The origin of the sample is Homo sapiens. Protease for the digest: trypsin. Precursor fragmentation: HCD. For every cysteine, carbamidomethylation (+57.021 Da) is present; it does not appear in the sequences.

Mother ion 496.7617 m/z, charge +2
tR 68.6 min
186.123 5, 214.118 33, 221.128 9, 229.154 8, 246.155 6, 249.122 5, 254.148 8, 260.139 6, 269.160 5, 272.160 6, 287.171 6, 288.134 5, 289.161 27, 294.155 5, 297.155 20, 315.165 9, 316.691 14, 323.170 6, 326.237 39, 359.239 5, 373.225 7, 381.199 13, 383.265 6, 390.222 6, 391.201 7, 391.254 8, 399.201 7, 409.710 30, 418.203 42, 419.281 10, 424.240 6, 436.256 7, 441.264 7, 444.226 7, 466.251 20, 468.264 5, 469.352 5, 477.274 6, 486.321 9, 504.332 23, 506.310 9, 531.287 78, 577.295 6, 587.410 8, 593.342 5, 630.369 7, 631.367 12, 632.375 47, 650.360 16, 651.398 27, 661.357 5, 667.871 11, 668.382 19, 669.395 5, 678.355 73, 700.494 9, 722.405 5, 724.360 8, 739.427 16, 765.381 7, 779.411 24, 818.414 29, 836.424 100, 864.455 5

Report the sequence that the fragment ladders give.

For the precursor at m/z 496.7617 in charge state 2+, the neutral mass is 991.509 Da.

y ladder, read from the C-terminal end, beginning with water plus a proton (19.018):
y2 289.161: +270.143 = possibly N + R (order not shown)
y3 418.203: +129.042 = E
y4 531.287: +113.084 = L/I
y5 678.355: +147.068 = F
y7 836.424: +158.069 = possibly A + S, or G + T (order not shown)
From: last y ion; to: whole peptide (MH+); difference: 156.09 = possibly R, or G + V (order not shown)

b ladder, read from the N-terminal end, beginning with a proton (1.007):
b2 214.118: +213.111 = possibly G + R, or N + V (order not shown)
b3 315.165: +101.047 = T

Between the cleavages of b 214.118 and y 836.424, by the precursor mass: 57.02 = G

Combined: {156.09}GTFLE{270.143}. These steps give only the mass of each gap. L stands for leucine or isoleucine, which have the same mass.

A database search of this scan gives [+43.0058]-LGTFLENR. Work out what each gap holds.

156.09: [+43.0058]-L, 156.090 by calculation
270.143: NR, 270.144 by calculation
Calculated mass 991.509 Da; observed 991.509 Da.

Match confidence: 99%
Fragment annotation: 186.123: a2; 214.118: b2; 221.128: int TF-CO; 249.122: int TF; 287.171: a3; 289.161: y2; 297.155: b3-H2O; 315.165: b3; 381.199: y6-H2O^2; 409.710: y7-H2O^2; 418.203: y3; 444.226: b4-H2O; 531.287: y4; 678.355: y5; 836.424: y7